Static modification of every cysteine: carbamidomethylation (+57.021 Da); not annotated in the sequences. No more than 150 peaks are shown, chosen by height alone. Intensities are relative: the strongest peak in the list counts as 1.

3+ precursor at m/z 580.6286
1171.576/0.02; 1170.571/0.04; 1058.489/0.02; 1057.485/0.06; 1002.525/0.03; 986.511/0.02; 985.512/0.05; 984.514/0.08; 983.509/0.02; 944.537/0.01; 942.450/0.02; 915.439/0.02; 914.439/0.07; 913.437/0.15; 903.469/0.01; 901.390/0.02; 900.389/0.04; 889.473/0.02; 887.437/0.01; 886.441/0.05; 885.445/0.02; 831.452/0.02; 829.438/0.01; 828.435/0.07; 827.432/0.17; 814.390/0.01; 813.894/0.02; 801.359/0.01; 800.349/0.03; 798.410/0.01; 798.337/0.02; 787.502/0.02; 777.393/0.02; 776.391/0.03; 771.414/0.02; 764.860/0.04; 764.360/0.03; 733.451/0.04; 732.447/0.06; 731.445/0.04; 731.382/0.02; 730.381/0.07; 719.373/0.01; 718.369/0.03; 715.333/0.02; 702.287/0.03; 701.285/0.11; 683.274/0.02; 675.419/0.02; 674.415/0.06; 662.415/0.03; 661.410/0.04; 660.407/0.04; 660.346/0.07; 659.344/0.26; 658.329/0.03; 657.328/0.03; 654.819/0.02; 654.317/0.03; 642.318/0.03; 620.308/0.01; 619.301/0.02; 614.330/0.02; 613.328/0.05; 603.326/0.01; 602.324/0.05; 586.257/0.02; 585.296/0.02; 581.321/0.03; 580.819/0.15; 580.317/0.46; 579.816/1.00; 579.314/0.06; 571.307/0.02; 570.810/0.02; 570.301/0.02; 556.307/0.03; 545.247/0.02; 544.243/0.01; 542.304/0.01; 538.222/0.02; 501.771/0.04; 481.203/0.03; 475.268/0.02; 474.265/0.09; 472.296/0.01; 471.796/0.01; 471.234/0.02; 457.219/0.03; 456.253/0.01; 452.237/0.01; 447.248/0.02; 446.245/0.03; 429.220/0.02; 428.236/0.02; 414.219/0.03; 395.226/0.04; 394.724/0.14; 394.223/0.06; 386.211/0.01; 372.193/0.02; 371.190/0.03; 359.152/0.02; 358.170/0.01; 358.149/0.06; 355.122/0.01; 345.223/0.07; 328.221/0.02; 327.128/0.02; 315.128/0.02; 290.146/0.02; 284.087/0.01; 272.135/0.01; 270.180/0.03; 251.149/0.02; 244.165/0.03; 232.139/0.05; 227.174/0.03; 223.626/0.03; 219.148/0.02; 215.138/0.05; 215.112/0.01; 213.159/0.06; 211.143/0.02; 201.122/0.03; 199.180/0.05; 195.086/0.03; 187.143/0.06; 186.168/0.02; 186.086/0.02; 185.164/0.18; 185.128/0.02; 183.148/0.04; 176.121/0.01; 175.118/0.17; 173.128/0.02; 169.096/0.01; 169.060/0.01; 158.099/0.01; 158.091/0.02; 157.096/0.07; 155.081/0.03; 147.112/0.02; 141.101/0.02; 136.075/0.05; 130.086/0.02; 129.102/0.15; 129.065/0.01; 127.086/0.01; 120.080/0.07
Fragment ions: AG internal at 129.065, imm(Y) at 136.075, PA-CO internal at 141.101, y1-NH3 at 158.091, PA internal at 169.096, y1 at 175.118, y1 13C at 176.121, a2 at 185.164, GQ internal at 186.086, a2 13C at 186.168, GH internal at 195.086, b2 at 213.159, y2-NH3 at 215.112, y2 at 232.139, HL internal at 251.149, GQE internal at 315.128, y3 at 345.223, YGH internal at 358.149, YGH internal 13C at 359.152, QEI internal at 371.190, QEI internal 13C at 372.193, y8^2 at 414.219, y4-H2O at 456.253, b8^2 at 457.219, YGHL internal at 471.234, y4 at 474.265, y4 13C at 475.268, HLDD internal at 481.203, a5 at 542.304, b5 at 570.301, y5-NH3 at 585.296, y5 at 602.324, y5 13C at 603.326, y6-NH3 at 642.318, y12^2 at 654.317, y12^2 13C at 654.819, y6 at 659.344, y6 13C at 660.346, y7 at 730.381, y7 13C at 731.382, y14^2 at 764.360, y14^2 13C at 764.860, b7 at 798.410, y15^2 at 813.894, y15^2 13C at 814.390, y8 at 827.432, y8 13C at 828.435, y8 13C2 at 829.438, a8 at 885.445, b8 at 913.437, b8 13C at 914.439, b8 13C2 at 915.439, y10 at 1057.485, y10 13C at 1058.489, y11 at 1170.571, y11 13C at 1171.576
Top candidate: IVYGHLDDPAGQEIGR (99%)
Modifications: none
Chemical formula: C76H118N22O25
Theoretical neutral mass: 1738.8638 Da
Error: +0.1 ppm
Explained intensity: 36%
Cleavages seen: 14 of 15
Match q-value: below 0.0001
Protein match: Aconitate hydratase, mitochondrial (ACO2, A0A671VX76)

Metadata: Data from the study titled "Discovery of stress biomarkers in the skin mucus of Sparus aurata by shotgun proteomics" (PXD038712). organism=Sparus aurata. Experimental condition: material: skin mucus; treatment: hypoxia. The protein sample was treated with trypsin for digestion. Spectrometer: Q Exactive.